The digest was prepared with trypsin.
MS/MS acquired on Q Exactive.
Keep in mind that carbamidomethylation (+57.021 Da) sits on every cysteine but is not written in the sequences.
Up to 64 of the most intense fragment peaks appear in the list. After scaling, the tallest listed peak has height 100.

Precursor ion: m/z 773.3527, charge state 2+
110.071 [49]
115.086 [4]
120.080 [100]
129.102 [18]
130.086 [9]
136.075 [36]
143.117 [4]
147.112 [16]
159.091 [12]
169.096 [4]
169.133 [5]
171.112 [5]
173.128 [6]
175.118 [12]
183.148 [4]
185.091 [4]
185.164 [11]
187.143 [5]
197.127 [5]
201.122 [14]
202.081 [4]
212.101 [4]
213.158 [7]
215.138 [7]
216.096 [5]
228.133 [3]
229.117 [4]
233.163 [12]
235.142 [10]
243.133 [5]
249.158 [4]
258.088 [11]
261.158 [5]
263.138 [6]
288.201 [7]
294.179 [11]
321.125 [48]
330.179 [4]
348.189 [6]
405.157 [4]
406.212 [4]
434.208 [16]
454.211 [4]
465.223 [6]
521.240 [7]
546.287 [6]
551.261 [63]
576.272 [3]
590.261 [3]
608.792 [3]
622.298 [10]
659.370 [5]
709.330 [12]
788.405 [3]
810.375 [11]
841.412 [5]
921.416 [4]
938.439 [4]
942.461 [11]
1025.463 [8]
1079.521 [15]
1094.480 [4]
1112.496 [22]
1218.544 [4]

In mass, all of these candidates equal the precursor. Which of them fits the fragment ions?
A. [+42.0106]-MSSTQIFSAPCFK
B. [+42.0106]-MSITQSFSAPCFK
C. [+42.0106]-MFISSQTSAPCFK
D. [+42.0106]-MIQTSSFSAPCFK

C.

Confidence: 90%
Labelled peaks:
mz,ion
120.080,imm(F)
551.261,y4
321.125,b2
1112.496,y10
129.102,y1-H2O
434.208,b3
147.112,y1
201.122,internal-IS
233.163,internal-FI-CO
709.330,y6
258.088,internal-PC
810.375,y7
294.179,y2
622.298,y5
130.086,y1-NH3
1025.463,y9
521.240,b4
348.189,internal-FIS
173.128,internal-IS-CO
216.096,internal-SQ
261.158,internal-FI
406.212,a3
405.157,internal-PCF
330.179,internal-FIS-H2O
938.439,y8
454.211,y3
169.096,internal-AP
921.416,y8-NH3
1094.480,y10-H2O
590.261,b5-H2O